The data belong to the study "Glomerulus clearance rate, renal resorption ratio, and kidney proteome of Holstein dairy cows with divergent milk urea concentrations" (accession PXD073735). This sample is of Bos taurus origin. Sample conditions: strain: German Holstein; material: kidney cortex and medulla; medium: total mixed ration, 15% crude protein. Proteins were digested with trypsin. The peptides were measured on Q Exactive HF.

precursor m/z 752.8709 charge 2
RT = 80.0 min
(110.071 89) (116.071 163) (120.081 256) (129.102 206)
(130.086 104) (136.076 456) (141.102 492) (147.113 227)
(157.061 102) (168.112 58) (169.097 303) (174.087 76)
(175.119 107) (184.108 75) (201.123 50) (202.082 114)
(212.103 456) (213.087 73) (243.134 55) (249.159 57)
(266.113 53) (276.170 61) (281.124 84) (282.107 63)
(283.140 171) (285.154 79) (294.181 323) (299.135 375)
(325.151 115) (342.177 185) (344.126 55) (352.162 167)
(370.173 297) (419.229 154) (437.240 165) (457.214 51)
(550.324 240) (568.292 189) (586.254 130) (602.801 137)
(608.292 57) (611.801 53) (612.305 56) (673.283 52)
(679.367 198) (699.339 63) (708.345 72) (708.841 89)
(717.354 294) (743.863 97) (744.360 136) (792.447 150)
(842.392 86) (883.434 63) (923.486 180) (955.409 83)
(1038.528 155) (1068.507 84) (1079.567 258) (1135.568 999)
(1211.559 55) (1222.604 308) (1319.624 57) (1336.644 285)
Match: APNSPDMLEIE[Methyl]FK [90%]
Modified residues: methylation on E11; Elemental formula: C67H105N15O22S; Mass error: -0.5 ppm; Backbone bonds with an ion: 12 of 12; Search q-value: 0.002
Annotated peaks:
120.081 imm(F)
129.102 y1-H2O
130.086 y1-NH3
141.102 a2
147.113 y1
169.097 b2
174.087 int. NS-CO
184.108 int. PN-CO
202.082 int. NS
212.103 int. PN
213.087 int. PD
243.134 int. LE
266.113 b3-NH3
276.170 y2-H2O
281.124 int. PNS-H2O
283.140 b3
294.181 y2
299.135 int. PNS
342.177 a4
344.126 int. PDM
352.162 b4-H2O
370.173 b4
419.229 y3-H2O
437.240 y3
457.214 int. PDML
550.324 y4
568.292 y9^2
586.254 int. PDMLE
602.801 y10-H2O^2
611.801 y10^2
612.305 y10^2+i
679.367 y5
699.339 int. PDMLEI
708.345 y12-H2O^2
708.841 y12-NH3^2
717.354 y12^2
743.863 precursor-H2O^2
744.360 precursor-NH3^2
792.447 y6
923.486 y7
955.409 b9
1038.528 y8
1068.507 b10
1135.568 y9
1211.559 b11
1222.604 y10
1319.624 y11-NH3
1336.644 y11